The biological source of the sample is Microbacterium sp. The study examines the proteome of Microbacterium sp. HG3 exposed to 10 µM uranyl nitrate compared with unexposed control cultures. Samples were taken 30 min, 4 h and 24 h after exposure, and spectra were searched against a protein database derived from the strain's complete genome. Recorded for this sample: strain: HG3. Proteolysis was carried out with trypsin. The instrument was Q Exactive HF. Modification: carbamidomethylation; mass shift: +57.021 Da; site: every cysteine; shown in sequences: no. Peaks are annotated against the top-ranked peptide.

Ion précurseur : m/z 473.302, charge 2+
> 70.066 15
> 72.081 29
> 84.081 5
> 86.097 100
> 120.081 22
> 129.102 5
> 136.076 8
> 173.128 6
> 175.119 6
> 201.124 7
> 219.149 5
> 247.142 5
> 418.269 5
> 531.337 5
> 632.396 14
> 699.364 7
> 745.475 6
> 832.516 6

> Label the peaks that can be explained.
ion	m/z
y4	418.269
y6 +TI	632.396
y7 +L	745.475
y8 +S	832.516
b2 +LS	201.124
y1-H2O	129.102
a2	173.128
imm(K-NH3)	84.081
imm(L/I)	86.097

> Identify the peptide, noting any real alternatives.
LSLTISALK 0.99

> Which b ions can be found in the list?
b2.

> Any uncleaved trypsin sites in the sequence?
No.